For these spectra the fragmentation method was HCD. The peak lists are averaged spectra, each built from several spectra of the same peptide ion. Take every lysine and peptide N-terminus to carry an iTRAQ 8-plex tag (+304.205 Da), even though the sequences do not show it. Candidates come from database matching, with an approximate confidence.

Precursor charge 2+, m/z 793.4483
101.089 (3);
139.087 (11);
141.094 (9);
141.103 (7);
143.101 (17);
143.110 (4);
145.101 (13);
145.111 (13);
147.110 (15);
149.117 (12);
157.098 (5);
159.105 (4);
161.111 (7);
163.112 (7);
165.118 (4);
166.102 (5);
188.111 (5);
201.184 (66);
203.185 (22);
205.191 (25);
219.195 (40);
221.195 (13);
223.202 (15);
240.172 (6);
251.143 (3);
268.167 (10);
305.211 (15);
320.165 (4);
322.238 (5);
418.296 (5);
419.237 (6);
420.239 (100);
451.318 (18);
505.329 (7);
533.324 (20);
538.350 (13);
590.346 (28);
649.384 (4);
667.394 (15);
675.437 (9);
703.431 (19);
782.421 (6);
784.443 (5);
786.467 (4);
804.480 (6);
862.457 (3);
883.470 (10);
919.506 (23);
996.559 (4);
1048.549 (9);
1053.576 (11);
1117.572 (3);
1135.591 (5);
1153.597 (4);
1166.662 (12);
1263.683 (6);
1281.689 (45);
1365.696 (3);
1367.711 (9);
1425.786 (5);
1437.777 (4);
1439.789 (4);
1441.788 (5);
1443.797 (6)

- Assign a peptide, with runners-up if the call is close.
  DLGLTDESK (99%)

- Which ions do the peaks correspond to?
  420.239 b(1); 590.346 b(3); 919.506 b(6); 533.324 b(2); 703.431 b(4); 451.318 y(1); 305.211 whole tag; 667.394 y(3); 538.350 y(2); 1166.662 y(8); 1053.576 y(7); 883.470 y(5); 1048.549 b(7); 675.437 a(4); 505.329 a(2); 804.480 b(5); 782.421 y(4); 784.443 prec-H2O++; 1135.591 b(8); 786.467 b(5)-H2O; 649.384 y(3)-H2O; 996.559 y(6); 1117.572 b(8)-H2O